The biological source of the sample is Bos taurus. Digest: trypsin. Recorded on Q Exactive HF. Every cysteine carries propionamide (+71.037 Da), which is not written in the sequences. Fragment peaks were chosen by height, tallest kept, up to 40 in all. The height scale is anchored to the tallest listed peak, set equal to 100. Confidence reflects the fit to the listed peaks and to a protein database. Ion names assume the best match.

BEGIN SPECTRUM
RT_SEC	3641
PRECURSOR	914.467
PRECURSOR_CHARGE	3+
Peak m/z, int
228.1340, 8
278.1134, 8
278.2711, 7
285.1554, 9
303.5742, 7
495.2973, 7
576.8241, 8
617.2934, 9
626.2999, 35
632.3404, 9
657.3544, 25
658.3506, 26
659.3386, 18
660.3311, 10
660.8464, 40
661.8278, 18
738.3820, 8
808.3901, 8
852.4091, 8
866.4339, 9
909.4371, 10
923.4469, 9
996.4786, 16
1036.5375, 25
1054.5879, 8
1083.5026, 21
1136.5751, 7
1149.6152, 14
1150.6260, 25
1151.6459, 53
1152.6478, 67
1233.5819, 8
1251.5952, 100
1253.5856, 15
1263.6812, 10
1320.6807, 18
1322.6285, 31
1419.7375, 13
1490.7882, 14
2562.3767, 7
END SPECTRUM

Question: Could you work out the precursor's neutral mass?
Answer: The expression (m/z − 1.00728) × 3 evaluates to 2740.379 Da.

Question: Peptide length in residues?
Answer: A total of 27 residues.

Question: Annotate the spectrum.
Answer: 808.3901: y7+, 909.4371: y8+, 996.4786: y9+, 1083.5026: y10+, 1251.5952: y12+, 626.2999: y12++, 1322.6285: y13+, 661.8278: y13++, 738.3820: b7+, 866.4339: b8+, 923.4469: b9+, 1036.5375: b10+, 1149.6152: b11+, 1263.6812: b12+, 632.3404: b12++, 1320.6807: b13+, 660.8464: b13++, 1419.7375: b14+, 1490.7882: b15+, 1233.5819: y12-H2O+, 617.2934: y12-H2O++, 228.1340: int(VQ), 285.1554: int(VQG)

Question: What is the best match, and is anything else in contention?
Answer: ALETSHVQGILNGVAPASSTTNAEFAR - high

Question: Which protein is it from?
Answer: Epimerase family protein SDR39U1 (SDR39U1, Q17QH8), residues 205 to 231.

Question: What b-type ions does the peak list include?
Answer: b7, b8, b9, b10, b11, b12, b13, b14 and b15.

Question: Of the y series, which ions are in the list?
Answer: y7, y8, y9, y10, y12 and y13.

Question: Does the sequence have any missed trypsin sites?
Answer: Count: 0.